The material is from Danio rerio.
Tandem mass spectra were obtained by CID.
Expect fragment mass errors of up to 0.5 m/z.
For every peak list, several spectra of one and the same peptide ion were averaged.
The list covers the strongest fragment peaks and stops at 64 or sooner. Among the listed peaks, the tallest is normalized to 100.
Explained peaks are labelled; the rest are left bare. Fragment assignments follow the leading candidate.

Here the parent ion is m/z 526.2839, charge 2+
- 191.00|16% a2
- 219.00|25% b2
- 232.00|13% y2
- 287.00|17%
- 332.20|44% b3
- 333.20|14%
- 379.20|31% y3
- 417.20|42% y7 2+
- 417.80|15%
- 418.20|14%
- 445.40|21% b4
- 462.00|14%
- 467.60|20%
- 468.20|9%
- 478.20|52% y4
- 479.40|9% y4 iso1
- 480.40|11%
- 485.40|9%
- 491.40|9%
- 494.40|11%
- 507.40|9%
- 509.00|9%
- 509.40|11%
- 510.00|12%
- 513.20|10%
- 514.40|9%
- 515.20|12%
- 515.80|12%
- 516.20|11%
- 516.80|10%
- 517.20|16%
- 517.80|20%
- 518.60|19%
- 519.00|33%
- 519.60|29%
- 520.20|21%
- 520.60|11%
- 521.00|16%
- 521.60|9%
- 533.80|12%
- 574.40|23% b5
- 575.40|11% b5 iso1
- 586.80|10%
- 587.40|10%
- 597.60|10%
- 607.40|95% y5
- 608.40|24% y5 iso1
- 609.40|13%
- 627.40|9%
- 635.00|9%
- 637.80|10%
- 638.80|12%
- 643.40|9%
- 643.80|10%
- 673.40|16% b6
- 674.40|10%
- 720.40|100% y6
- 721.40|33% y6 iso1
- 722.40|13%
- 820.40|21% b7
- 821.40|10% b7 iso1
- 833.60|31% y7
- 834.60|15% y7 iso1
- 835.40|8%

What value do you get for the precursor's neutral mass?
The value is 1050.553 Da, the product of (m/z − 1.00728) and 2.

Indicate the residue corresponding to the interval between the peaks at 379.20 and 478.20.
The peaks are 99.00 apart, matching valine (V) with residue mass 99.07.

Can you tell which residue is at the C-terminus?
R = arginine.

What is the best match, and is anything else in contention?
AFILEVM[Oxidation]GR
Confidence: 99%

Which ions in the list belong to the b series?
b2, b3, b4, b5, b6 and b7.

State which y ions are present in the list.
y2, y3, y4, y5, y6 and y7.

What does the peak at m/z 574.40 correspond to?
The ion b5 gives the peak at m/z 574.40; it corresponds to the first 5 residues (AFILE), charge 1+.

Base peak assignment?
The ion y6 accounts for m/z 720.40: the last 6 residues (LEVMGR), charge 1+.